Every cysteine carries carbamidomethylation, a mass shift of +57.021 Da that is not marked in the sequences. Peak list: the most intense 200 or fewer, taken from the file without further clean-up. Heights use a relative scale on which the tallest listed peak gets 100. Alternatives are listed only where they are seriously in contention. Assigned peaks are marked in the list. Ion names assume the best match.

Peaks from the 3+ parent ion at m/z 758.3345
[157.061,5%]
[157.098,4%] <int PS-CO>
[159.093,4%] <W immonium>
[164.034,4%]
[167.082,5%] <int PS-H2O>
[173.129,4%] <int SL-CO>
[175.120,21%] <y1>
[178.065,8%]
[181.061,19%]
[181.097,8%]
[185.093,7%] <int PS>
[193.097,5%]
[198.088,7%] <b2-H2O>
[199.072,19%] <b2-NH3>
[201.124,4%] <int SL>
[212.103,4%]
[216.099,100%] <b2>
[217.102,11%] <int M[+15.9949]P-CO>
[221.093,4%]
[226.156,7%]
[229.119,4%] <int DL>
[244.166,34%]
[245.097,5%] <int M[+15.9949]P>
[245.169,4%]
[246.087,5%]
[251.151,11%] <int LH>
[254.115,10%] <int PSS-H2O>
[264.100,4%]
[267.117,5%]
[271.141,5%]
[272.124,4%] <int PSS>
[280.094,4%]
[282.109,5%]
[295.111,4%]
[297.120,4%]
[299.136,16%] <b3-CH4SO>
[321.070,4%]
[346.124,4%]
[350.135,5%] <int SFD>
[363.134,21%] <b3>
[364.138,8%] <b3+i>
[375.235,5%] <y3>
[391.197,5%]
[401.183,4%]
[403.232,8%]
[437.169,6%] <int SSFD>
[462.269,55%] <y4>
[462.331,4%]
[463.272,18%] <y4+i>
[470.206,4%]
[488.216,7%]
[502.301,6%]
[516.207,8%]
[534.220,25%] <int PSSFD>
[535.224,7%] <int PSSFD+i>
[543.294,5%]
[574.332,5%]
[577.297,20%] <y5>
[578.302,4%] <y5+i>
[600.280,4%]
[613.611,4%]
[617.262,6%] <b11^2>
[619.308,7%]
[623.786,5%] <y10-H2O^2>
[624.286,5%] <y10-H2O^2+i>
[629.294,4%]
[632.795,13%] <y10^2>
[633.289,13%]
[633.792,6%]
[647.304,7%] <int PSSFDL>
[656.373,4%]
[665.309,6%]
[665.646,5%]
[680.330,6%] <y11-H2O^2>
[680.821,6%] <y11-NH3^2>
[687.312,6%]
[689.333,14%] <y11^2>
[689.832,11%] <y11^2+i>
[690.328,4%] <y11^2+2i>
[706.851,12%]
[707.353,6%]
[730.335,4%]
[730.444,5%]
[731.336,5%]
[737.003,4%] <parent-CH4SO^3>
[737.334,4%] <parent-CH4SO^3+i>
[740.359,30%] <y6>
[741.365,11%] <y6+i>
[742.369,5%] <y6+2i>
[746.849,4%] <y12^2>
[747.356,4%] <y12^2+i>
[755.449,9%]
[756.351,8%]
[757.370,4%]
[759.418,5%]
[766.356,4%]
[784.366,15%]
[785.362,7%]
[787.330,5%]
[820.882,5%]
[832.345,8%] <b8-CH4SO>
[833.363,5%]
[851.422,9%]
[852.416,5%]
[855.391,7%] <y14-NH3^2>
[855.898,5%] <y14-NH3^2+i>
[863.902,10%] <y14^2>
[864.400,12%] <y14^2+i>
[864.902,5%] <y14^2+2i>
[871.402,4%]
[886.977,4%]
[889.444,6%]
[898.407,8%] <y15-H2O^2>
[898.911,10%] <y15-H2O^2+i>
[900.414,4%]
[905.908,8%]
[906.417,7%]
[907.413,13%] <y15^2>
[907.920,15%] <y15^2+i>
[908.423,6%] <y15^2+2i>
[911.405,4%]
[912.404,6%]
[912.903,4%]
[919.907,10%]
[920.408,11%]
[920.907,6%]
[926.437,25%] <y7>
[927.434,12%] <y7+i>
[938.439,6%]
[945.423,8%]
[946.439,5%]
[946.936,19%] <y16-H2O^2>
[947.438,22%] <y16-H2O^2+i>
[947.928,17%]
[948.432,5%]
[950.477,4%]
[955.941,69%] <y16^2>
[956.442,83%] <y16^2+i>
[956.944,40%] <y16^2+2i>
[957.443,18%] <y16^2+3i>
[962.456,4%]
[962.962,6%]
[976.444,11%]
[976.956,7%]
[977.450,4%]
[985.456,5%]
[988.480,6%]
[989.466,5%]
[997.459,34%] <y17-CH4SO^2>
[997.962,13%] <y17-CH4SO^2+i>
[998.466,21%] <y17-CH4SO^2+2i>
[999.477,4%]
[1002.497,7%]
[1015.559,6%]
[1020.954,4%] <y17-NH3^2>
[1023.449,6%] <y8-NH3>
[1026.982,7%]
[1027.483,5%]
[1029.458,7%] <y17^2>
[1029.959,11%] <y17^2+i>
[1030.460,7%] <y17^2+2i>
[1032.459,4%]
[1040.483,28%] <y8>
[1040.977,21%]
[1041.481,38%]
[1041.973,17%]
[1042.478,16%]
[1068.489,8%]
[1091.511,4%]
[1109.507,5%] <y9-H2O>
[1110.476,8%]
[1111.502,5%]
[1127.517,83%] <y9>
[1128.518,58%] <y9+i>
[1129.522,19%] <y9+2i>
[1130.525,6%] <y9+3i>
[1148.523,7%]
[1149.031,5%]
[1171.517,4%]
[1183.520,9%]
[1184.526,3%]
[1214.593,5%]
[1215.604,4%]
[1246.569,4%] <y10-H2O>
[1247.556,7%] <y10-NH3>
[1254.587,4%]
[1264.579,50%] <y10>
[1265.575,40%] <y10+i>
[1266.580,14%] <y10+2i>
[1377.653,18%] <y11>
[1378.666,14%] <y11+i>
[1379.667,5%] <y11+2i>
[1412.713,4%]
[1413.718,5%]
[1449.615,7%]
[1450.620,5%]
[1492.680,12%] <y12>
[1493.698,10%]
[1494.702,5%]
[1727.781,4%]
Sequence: SQM[+15.9949]PSSFDLHSNWYDSSLR
Confidence: very strong
PTMs: oxidation on M3 | Elemental formula: C98H141N27O34S | Theoretical neutral mass: 2271.9855 Da | Error: -1.7 ppm | Explained intensity: 65% | Bond coverage: 15 of 18

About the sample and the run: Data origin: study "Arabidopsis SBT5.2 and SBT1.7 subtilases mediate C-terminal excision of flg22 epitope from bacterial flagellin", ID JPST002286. Experimental condition: organism: Arabidopsis thaliana; strain: Columbia; material: submerged culture medium; genotype: wild type; medium: B5 liquid medium with 1% sucrose; extract: Lys-C/trypsin digest. Proteins were proteolysed with trypsin. Spectra were acquired by HCD fragmentation; the instrument was Q Exactive.